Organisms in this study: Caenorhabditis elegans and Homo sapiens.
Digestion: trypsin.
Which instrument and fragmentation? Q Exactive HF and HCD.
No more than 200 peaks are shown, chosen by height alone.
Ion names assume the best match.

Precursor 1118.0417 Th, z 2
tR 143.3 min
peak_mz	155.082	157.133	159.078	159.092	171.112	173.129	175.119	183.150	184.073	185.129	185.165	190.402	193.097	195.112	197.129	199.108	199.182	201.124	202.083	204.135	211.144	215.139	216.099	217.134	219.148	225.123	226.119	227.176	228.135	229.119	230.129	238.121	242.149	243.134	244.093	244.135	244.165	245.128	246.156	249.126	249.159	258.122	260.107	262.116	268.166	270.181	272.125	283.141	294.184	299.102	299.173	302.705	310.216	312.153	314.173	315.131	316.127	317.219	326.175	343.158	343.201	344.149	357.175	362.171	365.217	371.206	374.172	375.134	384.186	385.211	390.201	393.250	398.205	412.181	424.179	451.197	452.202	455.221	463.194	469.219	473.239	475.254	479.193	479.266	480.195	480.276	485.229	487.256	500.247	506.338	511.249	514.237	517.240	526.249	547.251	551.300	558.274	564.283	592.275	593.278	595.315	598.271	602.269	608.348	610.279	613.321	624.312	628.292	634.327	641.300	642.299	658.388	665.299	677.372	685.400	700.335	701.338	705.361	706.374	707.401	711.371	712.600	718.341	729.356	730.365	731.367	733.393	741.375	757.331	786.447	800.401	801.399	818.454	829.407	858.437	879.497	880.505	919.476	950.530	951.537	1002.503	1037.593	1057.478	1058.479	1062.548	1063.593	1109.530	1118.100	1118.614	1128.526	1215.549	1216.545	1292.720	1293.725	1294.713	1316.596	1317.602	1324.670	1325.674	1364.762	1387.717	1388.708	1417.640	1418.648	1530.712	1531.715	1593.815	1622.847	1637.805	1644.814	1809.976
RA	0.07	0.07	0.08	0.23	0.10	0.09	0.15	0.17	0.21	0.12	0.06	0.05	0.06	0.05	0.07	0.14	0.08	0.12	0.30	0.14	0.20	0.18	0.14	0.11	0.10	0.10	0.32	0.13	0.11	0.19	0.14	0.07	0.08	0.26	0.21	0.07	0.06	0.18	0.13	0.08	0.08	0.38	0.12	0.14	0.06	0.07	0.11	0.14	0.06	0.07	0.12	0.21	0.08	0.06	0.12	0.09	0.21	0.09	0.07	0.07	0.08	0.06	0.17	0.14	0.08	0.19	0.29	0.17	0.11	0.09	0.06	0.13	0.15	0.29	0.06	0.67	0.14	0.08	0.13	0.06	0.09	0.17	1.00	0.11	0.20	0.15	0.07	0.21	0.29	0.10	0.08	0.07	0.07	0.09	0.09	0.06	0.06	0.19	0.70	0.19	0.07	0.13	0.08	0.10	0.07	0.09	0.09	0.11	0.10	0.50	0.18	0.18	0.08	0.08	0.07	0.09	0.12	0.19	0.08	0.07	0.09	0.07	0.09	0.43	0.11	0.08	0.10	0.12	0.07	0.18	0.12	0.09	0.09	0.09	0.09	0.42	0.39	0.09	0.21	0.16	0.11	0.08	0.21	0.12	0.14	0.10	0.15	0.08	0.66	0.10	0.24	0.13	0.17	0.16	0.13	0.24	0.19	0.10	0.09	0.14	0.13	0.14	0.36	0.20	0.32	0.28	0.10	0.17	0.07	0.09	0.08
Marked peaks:
mz,ion
175.119,y1
216.099,int(SAG)
242.149,int(AGI)
246.156,y2
299.102,b3-NH3
316.127,b3
451.197,a4
452.202,a4 iso1
479.193,b4
480.195,b4 iso1
564.283,a5
592.275,b5
593.278,b5 iso1
641.300,y5
642.299,y5 iso1
705.361,b6
818.454,b7
919.476,b8
1057.478,y9
1058.479,y9 iso1
1109.530,precursor-NH3²⁺
1128.526,y10
1215.549,y11
1216.545,y11 iso1
1316.596,y12
1317.602,y12 iso1
1417.640,y13
1418.648,y13 iso1
1530.712,y14
1531.715,y14 iso1
Putative IDs: {"(-17.03)-QFGYLILTTSAGIMDHEEAR": "99%"}
Mods: cyclisation to pyroglutamate on the N-terminus
Molecular formula: C99H151N25O32S
Share of listed intensity explained: 29%
Cleavages seen: 12 of 19
Protein: Ribosomal Protein, Small subunit (rps-15a, O17218)
Neutral mass: 2234.069 Da